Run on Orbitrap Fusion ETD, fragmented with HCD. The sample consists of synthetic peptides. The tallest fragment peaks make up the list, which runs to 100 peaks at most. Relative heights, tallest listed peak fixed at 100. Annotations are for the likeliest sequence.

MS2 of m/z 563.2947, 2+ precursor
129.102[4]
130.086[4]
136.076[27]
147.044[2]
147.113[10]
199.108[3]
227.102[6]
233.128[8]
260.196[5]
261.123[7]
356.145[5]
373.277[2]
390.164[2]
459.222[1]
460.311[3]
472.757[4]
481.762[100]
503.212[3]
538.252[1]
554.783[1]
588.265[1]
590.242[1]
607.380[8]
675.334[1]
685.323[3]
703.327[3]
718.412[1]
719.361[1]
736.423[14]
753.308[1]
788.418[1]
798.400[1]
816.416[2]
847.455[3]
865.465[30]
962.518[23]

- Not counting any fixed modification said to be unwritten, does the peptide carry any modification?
  None.

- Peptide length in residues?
  It contains 9 residues.

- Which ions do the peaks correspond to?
  y1 +K (147.113), y2 +L (260.196), y3 +L (373.277), y4 +S (460.311), y5 +F (607.380), y6 +E (736.423), y7 +E (865.465), y8 +P (962.518), y8(2+) (481.762), b2 +YP (261.123), b3 +E (390.164), b6 +EFS (753.308), y1-H2O (129.102), y1-NH3 (130.086), y6-H2O (718.412), y7-H2O (847.455), y8-H2O(2+) (472.757), a2 (233.128), prec-NH3(2+) (554.783), PE-CO internal (199.108), PE internal (227.102), PEE internal (356.145), PEEF internal (503.212), PEEFS internal (590.242), PEEFSL internal (703.327), Y immonium (136.076)

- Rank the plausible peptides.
  YPEEFSLLK
Confidence in the match: 99%

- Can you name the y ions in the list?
  y1, y2, y3, y4, y5, y6, y7 and y8.

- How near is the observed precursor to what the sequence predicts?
  The theoretical m/z is 563.2950, which gives an error of -0.5 ppm.

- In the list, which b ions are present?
  b2, b3 and b6.

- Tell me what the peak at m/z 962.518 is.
  Peak m/z 962.518 -> y8: the last 8 residues (PEEFSLLK), charge 1+.